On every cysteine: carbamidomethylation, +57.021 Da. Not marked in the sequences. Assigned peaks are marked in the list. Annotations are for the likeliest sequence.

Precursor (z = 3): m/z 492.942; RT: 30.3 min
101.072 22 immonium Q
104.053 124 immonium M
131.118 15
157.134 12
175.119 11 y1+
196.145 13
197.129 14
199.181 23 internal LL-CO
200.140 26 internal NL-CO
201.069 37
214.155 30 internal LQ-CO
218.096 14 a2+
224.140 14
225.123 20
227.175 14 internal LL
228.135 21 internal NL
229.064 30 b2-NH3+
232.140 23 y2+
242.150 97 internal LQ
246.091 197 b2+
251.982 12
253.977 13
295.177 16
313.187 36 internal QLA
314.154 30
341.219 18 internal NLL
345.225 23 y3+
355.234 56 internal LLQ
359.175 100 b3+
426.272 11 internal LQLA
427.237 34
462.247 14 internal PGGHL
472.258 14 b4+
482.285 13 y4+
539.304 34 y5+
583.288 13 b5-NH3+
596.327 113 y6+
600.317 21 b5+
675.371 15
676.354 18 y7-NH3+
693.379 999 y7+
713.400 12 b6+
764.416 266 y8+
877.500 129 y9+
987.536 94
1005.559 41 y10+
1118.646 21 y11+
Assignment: MNLLQLAPGGHLGR
Match confidence: very high
Could also be: -
Modified residues: none | Calculated mass: 1475.8031 Da | Intensity explained: 88% | From protein: Ribosomal protein L4/L1 family (ACA1_288360, L8HIT8) | Taxon: Acanthamoeba castellanii

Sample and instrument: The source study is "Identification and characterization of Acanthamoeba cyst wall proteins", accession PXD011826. The sample comes from Acanthamoeba castellanii str. Neff. Recorded for this sample: strain: Neff; material: purified mature cyst walls. The protein sample was treated with trypsin for digestion.